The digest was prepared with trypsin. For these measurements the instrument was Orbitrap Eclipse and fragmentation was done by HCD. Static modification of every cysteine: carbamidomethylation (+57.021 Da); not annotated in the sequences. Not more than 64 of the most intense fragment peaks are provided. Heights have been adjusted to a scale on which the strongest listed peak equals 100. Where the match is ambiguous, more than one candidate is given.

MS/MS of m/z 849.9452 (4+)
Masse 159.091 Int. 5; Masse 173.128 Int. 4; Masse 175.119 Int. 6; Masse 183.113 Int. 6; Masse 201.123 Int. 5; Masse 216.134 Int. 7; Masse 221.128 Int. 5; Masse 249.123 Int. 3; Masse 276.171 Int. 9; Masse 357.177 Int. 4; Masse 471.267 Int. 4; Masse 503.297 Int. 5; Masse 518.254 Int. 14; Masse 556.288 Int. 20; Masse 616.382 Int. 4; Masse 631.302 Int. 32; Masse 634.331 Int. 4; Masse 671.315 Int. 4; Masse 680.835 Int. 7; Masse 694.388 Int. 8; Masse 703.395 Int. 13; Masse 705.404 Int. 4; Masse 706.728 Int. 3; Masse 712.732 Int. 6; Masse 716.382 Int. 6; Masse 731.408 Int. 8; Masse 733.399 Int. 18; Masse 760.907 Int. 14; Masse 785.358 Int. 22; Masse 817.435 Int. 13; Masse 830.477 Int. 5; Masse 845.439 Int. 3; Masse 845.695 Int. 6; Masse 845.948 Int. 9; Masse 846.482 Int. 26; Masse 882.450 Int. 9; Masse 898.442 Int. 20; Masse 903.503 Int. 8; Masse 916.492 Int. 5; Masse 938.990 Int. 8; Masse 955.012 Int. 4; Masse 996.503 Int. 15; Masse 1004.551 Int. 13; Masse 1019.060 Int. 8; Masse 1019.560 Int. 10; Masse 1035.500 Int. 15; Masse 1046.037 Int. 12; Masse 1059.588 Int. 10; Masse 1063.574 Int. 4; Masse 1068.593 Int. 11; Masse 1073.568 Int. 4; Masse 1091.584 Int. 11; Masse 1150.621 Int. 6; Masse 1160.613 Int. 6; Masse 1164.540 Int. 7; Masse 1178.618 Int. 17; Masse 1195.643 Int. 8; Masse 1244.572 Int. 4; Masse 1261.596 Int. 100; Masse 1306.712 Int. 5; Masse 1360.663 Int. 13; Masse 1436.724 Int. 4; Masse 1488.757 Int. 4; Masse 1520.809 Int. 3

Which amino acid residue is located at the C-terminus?
Arginine [R].

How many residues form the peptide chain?
The peptide is 30 residues long.

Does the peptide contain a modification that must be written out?
No.

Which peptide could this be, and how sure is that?
VSQRYVIGTSSKVDLGAFKVPEHLNDAYFR
Confidence: 99%

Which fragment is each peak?
175.119 y1 +R | 556.288 y4 +AYF | 671.315 y5 +D | 785.358 y6 +N | 898.442 y7 +L | 1035.500 y8 +H | 518.254 y8^2+ | 1164.540 y9 +E | 1261.596 y10 +P | 631.302 y10^2+ | 1360.663 y11 +V | 680.835 y11^2+ | 1488.757 y12 +K | 882.450 y15^2+ +GAF | 938.990 y16^2+ +L | 996.503 y17^2+ +D | 1046.037 y18^2+ +V | 471.267 b4 | 634.331 b5 +Y | 733.399 b6 +V | 846.482 b7 +I | 903.503 b8 +G | 1004.551 b9 +T | 1091.584 b10 +S | 1178.618 b11 +S | 1306.712 b12 +K | 703.395 b13^2+ +V | 1520.809 b14 +D | 760.907 b14^2+ | 955.012 b18^2+ | 1019.060 b19^2+ +K | 1068.593 b20^2+ +V | 712.732 b20^3+ | 1244.572 y10-NH3 | 1073.568 b10-H2O | 1160.613 b11-H2O | 694.388 b13-H2O^2+ | 1059.588 b20-H2O^2+ | 705.404 a6 | 1150.621 a11 | 845.439 precursor-H2O^4+ | 845.695 precursor-NH3^4+ | 216.134 int(SK) | 276.171 int(FK) | 357.177 int(DLGA) | 845.948 precursor-NH3^4+ M+1 | 1019.560 b19^2+ M+1

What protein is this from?
Large ribosomal subunit protein eL6 (RpL6, Q9V9W3), residues 159 to 188.

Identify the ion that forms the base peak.
The ion y10 gives the peak at m/z 1261.596; it corresponds to the last 10 residues (PEHLNDAYFR), charge 1+.